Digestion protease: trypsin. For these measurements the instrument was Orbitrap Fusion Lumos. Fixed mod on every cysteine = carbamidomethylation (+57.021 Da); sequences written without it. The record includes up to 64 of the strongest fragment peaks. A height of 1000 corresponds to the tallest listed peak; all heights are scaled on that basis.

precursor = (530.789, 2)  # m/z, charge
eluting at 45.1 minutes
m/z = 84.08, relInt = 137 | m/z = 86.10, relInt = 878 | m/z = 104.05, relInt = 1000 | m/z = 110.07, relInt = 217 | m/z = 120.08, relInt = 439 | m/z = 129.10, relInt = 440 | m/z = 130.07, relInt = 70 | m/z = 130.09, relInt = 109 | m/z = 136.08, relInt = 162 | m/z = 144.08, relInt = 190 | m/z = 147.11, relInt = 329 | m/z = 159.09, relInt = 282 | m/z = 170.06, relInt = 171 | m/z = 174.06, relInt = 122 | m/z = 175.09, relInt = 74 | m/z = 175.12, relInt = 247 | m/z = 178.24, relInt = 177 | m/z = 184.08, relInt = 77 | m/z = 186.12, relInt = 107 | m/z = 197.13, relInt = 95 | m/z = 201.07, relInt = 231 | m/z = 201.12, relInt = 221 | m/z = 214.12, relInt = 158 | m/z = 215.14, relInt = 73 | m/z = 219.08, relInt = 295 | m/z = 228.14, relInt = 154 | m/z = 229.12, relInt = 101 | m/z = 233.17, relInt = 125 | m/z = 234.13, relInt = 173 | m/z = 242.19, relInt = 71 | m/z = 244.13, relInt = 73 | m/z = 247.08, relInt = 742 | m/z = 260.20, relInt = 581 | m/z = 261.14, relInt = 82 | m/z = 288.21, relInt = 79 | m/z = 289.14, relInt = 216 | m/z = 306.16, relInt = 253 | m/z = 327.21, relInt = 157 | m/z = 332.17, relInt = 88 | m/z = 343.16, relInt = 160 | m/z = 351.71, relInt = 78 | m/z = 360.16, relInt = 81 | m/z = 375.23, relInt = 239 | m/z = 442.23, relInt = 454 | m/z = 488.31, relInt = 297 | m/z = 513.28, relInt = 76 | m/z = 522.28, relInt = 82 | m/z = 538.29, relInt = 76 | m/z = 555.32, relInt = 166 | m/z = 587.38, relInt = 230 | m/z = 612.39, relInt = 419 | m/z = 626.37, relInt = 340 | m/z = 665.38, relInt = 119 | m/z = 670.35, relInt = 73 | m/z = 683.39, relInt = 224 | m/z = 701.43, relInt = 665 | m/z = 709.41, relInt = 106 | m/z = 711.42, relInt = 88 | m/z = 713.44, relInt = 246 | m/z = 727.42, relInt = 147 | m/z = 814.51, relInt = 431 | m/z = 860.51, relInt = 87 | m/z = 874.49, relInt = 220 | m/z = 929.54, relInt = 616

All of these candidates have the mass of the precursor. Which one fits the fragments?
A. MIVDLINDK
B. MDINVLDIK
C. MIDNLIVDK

Choose B, MDINVLDIK. Match counts for b and y ions: 2 for A, 10 for B and 5 for C.

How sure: 0.99
Labelled peaks: 84.08 is immonium K-NH3; 86.10 is immonium L/I; 104.05 is immonium M; 129.10 is y1-H2O; 130.09 is y1-NH3; 147.11 is y1; 186.12 is int NV-CO; 201.12 is int DI-CO; 214.12 is int NV; 219.08 is a2; 228.14 is int IN; 229.12 is int DI; 242.19 is y2-H2O; 247.08 is b2; 260.20 is y2; 327.21 is int INV; 332.17 is a3; 343.16 is int DIN; 360.16 is b3; 375.23 is y3; 442.23 is int DINV; 488.31 is y4; 522.28 is parent-NH3^2; 587.38 is y5; 701.43 is y6; 814.51 is y7; 929.54 is y8